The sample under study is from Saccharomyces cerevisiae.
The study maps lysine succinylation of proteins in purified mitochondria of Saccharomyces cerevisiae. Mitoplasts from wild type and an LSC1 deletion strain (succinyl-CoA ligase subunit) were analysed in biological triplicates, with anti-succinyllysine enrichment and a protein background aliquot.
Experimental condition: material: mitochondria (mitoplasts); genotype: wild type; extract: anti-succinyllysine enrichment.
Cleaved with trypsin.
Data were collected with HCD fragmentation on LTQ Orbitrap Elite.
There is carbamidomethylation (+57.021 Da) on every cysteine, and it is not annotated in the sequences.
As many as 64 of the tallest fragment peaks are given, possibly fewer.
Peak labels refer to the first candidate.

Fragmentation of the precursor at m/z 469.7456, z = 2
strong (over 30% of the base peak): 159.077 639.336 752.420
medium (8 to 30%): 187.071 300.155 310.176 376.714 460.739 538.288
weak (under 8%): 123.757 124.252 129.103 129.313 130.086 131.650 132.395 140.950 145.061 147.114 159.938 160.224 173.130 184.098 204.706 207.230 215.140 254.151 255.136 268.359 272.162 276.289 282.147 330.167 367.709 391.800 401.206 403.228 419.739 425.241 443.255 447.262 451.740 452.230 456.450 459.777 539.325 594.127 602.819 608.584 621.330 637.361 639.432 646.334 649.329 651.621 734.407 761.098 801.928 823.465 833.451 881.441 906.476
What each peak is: y1 +K at 147.114, y2 +Y at 310.176, y3 +K[Succinyl] at 538.288, y4 +T at 639.336, y5 +L at 752.420, y5++ at 376.714, y6 +A at 823.465, b2 +DA at 187.071, b3 +L at 300.155, b4 +T at 401.206, y1-H2O at 129.103, y1-NH3 at 130.086, y4-H2O at 621.330, y5-H2O at 734.407, y5-H2O++ at 367.709, y6-H2O++ at 403.228, b3-H2O at 282.147, a2 at 159.077, a3 at 272.162, prec-H2O++ at 460.739, internal LT at 215.140, internal TK[Succinyl] at 330.167
Match: DALTK[Succinyl]YK (firm, 99%)
Theoretical neutral mass: 937.4757 Da
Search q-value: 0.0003
Measured neutral mass: 937.477 Da
Order not fixed by the main ion series: none